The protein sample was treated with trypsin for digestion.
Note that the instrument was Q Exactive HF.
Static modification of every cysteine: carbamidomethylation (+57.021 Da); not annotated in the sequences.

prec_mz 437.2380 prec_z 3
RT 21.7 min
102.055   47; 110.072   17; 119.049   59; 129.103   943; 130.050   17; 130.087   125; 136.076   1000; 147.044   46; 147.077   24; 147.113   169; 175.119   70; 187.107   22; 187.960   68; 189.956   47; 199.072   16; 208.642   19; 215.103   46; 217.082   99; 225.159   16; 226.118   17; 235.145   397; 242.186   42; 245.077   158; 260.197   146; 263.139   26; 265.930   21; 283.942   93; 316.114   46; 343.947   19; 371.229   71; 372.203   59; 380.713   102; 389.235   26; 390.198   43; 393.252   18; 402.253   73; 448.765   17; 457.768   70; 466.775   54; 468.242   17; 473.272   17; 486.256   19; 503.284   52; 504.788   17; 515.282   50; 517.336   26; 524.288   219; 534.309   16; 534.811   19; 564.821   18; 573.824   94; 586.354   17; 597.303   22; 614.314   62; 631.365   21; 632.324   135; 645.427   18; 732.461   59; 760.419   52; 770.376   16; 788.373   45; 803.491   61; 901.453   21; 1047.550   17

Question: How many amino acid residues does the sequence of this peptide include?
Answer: It has 11 residues.

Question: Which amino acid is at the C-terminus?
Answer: It is lysine (K).

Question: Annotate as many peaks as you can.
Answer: y1 +K at 147.113, y2 +I at 260.197, y3 +E at 389.235, y4 +K at 517.336, y5 +K at 645.427, y6 +S at 732.461, y7 +A at 803.491, y7^2 at 402.253, y8^2 +E at 466.775, y9^2 +D at 524.288, y10^2 +V at 573.824, b2 +YV at 263.139, y1-18 at 129.103, y1-17 at 130.087, y2-18 at 242.186, y3-18 at 371.229, y7-18^2 at 393.252, y8-18^2 at 457.768, y9-18^2 at 515.282, y10-18^2 at 564.821, a2 at 235.145, internal VD-28 at 187.107, internal VD at 215.103, internal DE-28 at 217.082, internal DE at 245.077, internal DEA at 316.114, internal SKKE at 473.272, immonium E at 102.055, immonium Y at 136.076

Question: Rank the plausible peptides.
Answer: YVDEASKKEIK
Match confidence: 0.99

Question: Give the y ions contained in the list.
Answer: y1, y2, y3, y4, y5, y6, y7, y8, y9 and y10.